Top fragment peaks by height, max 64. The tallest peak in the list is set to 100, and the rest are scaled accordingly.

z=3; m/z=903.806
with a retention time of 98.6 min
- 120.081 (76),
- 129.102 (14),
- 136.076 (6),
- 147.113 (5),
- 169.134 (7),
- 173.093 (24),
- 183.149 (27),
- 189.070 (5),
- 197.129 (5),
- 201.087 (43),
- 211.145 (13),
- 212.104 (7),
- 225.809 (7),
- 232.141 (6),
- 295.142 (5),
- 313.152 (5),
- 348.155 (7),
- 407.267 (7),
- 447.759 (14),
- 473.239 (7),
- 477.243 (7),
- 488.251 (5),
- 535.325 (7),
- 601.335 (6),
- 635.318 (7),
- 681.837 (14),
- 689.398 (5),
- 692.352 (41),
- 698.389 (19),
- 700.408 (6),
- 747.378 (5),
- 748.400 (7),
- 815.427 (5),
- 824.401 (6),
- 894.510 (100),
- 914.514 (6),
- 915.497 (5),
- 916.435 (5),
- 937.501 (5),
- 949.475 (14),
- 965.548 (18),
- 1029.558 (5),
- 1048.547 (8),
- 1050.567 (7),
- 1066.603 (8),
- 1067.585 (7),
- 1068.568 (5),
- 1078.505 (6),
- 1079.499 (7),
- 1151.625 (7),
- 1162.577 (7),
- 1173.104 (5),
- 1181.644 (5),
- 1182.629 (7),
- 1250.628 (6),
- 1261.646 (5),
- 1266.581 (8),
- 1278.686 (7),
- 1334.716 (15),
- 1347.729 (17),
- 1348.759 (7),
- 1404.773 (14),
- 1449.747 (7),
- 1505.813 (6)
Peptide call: AEFPIFDKVDVNGPNTAPVYQFLK
Confidence: very strong
Monoisotopic mass: 2708.3850 Da
Matched intensity: 66%
Bonds covered: 12 of 23
Source protein: Glutathione peroxidase (LOC101248896, A0A3Q7HK83)
Location: 166-189
Taxon: Solanum lycopersicum
Observed mass: 2708.396 Da
Stretches of unproven order: A1-E2, P4-D10, G13-N15, P18-V19, F22-L23
Fragment matches: 120.081 (Imm-F), 129.102 (y1-H2O), 136.076 (Imm-Y), 147.113 (y1), 169.134 (int PV-CO), 173.093 (a2), 183.149 (int PI-CO), 197.129 (int PV), 201.087 (b2), 211.145 (int PI), 212.104 (int PN), 295.142 (int PNT-H2O), 313.152 (int PNT), 348.155 (b3), 407.267 (y3), 447.759 (y7++), 473.239 (int PIFD), 488.251 (int PVYQ), 535.325 (y4), 601.335 (int PIFDK), 635.318 (int PVYQF), 698.389 (y5), 700.408 (int PIFDKV), 748.400 (int PVYQFL), 894.510 (y7), 965.548 (y8), 1029.558 (b9-H2O), 1066.603 (y9), 1162.577 (b10), 1173.104 (y21-NH3++), 1181.644 (y21++), 1261.646 (b11), 1334.716 (y12)

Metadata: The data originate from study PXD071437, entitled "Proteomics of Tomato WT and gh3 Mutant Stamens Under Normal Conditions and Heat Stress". The sample material stems from Solanum lycopersicum. Sample conditions: strain: Micro-Tom; material: stamens from 10 mm floral buds. The proteins underwent trypsin digestion. Tandem mass spectra were obtained on Q Exactive.